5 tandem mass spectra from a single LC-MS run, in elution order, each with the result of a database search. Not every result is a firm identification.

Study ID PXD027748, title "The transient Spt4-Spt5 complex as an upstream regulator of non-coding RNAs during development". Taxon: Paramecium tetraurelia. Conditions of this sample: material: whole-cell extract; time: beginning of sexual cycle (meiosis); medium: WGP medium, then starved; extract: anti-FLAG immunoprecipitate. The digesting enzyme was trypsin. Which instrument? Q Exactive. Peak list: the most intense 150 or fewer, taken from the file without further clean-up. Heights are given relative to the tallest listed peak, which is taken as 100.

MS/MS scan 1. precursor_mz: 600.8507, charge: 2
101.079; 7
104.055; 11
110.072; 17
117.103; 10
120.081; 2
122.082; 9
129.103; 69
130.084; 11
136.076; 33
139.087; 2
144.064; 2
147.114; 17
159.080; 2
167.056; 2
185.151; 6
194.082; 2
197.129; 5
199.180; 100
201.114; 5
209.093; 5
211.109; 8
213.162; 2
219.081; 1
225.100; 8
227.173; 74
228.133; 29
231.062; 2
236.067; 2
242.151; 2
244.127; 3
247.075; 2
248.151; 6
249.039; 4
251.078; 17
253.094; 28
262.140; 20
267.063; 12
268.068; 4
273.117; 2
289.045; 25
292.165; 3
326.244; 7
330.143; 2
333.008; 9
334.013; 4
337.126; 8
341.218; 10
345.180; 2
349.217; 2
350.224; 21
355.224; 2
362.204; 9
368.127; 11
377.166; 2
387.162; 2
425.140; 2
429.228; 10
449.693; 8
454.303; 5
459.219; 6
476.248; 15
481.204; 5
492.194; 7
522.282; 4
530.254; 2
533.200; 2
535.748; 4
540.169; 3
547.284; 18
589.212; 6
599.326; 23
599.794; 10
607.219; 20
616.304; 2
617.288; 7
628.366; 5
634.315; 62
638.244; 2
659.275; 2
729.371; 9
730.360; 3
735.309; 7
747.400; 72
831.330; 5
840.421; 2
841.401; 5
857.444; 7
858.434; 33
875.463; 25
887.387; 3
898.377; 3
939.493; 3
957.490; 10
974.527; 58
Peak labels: 147.114 -> y1 +K | 362.204 -> y3 +NT | 476.248 -> y4 +N | 547.284 -> y5 +A | 634.315 -> y6 +S | 747.400 -> y7 +L | 875.463 -> y8 +Q | 974.527 -> y9 +V | 227.173 -> b2 +LI | 326.244 -> b3 +V | 454.303 -> b4 +Q | 129.103 -> y1-H2O | 130.084 -> y1-NH3 | 345.180 -> y3-NH3 | 459.219 -> y4-NH3 | 530.254 -> y5-NH3 | 616.304 -> y6-H2O | 617.288 -> y6-NH3 | 857.444 -> y8-H2O | 858.434 -> y8-NH3 | 429.228 -> y8-H2O²⁺ | 199.180 -> a2 | 213.162 -> int IV | 228.133 -> int VQ | 242.151 -> int QL | 273.117 -> int SAN | 330.143 -> int NNT | 341.218 -> int IVQ | 387.162 -> int SANN
Likeliest peptide: LIVQLSANNTK
ID confidence: 99%
Organism: Paramecium tetraurelia | Precursor neutral mass: 1199.687 Da | Cleavage: one end was not made by the enzyme

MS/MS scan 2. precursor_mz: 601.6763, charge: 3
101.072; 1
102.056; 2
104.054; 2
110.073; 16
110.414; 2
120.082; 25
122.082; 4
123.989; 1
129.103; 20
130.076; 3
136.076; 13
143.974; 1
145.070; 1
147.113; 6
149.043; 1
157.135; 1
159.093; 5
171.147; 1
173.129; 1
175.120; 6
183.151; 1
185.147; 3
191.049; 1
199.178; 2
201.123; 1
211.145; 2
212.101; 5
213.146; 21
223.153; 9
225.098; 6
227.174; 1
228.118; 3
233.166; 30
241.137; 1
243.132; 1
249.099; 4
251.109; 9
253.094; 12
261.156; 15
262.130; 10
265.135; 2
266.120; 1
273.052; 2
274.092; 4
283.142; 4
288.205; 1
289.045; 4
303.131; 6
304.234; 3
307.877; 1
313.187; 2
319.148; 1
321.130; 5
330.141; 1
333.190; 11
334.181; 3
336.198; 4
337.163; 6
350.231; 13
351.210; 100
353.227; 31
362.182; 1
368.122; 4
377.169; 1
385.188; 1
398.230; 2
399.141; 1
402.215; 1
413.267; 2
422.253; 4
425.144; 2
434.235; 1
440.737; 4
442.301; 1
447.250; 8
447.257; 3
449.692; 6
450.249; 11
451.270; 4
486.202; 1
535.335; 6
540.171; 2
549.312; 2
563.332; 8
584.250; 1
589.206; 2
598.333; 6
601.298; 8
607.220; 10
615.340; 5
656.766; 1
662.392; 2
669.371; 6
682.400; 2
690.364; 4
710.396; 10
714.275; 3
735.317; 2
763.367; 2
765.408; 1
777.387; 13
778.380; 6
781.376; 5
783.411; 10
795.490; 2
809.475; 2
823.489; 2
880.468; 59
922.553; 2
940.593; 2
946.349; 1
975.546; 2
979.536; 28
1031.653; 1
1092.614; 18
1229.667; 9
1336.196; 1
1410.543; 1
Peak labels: 175.120 -> y1 +R | 288.205 -> y2 +L | 451.270 -> y3 +Y | 598.333 -> y4 +F | 669.371 -> y5 +A | 783.411 -> y6 +N | 880.468 -> y7 +P | 440.737 -> y7²⁺ | 979.536 -> y8 +V | 1092.614 -> y9 +I | 1229.667 -> y10 +H | 615.340 -> y10²⁺ | 261.156 -> b2 +IF | 710.396 -> b6 | 823.489 -> b7 +I | 922.553 -> b8 +V | 434.235 -> y3-NH3 | 233.166 -> a2 | 682.400 -> a6 | 795.490 -> a7 | 283.142 -> int PNA | 313.187 -> int IAQ | 337.163 -> int AQH | 101.072 -> immonium Q | 110.073 -> immonium H | 120.082 -> immonium F | 136.076 -> immonium Y
Likeliest peptide: IFIAQHIVPNAFYLR as its M+1 isotope
ID confidence: 99%
Precursor neutral mass: 1802.007 Da (M+1 peak)

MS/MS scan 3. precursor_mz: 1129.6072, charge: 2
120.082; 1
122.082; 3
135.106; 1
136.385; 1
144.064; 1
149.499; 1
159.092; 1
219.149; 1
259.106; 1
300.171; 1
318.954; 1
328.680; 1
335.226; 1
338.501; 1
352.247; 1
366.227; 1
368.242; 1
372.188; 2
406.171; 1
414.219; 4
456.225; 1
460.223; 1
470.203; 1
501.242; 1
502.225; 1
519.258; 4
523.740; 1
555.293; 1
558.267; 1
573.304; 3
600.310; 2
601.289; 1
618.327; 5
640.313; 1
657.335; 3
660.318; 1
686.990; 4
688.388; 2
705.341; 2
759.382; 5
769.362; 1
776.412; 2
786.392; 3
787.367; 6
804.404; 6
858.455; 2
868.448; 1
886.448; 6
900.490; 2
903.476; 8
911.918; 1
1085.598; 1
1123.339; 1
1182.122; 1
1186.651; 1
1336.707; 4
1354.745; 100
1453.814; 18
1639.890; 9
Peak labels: 1085.598 -> y11 | 1186.651 -> y12 +T | 1354.745 -> y14 +PA | 1453.814 -> y15 +V | 1639.890 -> y16 +W | 618.327 -> b6 | 804.404 -> b7 +W | 903.476 -> b8 +V | 600.310 -> b6-H2O | 786.392 -> b7-H2O | 886.448 -> b8-NH3 | 219.149 -> a2 | 776.412 -> a7 | 259.106 -> int GSN | 300.171 -> int LW | 372.188 -> int GSNL | 406.171 -> int FGSN | 501.242 -> int SNLW | 120.082 -> immonium F | 159.092 -> immonium W
Likeliest peptide: VFGSNLWVPATNAIVANSAAVR as its M+1 isotope
ID confidence: 60%
Next best: something unlisted [40%]
Precursor neutral mass: 2257.200 Da (M+1 peak)

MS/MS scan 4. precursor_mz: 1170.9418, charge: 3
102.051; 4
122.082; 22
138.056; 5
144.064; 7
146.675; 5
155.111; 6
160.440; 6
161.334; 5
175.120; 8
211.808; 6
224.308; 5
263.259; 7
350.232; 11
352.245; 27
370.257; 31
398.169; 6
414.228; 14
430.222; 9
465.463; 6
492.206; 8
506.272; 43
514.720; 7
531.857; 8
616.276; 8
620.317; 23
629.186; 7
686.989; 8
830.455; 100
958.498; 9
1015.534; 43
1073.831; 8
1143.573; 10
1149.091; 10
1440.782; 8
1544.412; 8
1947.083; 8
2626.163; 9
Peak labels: 175.120 -> y1 +R | 506.272 -> y4 +PFS | 620.317 -> y5 +N | 830.455 -> y7 +PI | 1015.534 -> y9 +GQ | 1143.573 -> b12 | 616.276 -> b7-NH3
Likeliest peptide: AFNGSGVPIDKGPPVLAEEFLDIQGQPINPFSR as its M+1 isotope
ID confidence: 60%
Next best: something unlisted [40%]
Precursor neutral mass: 3509.804 Da (M+1 peak)

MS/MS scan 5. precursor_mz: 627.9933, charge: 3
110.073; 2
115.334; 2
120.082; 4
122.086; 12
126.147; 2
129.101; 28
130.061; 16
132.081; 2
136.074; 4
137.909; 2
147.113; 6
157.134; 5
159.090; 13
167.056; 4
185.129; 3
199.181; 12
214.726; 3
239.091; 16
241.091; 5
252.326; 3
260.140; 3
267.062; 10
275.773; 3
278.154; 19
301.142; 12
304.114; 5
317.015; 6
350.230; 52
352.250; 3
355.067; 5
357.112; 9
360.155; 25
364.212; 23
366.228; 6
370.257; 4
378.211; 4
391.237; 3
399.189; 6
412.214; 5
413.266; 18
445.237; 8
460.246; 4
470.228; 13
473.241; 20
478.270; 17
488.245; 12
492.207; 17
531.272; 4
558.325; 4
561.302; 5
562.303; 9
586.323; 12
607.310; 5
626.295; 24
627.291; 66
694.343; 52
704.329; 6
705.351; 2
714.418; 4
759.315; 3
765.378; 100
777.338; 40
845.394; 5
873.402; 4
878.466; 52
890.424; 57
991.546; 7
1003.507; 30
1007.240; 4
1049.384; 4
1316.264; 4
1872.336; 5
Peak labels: 147.113 -> y1 +K | 278.154 -> y2 +M | 391.237 -> y3 +L | 478.270 -> y4 +S | 607.310 -> y5 +E | 694.343 -> y6 +S | 765.378 -> y7 +A | 878.466 -> y8 +I | 991.546 -> y9 +L | 777.338 -> b6 | 890.424 -> b7 +I | 1003.507 -> b8 +L | 129.101 -> y1-H2O | 873.402 -> b7-NH3 | 157.134 -> int IA-CO | 185.129 -> int IA | 304.114 -> int SES | 360.155 -> int PFD | 473.241 -> int PFDI | 586.323 -> int PFDIL | 120.082 -> immonium F | 159.090 -> immonium W
Likeliest peptide: WCKPFDILIASESLMK as its M+1 isotope
ID confidence: 99%
Precursor neutral mass: 1880.958 Da (M+1 peak)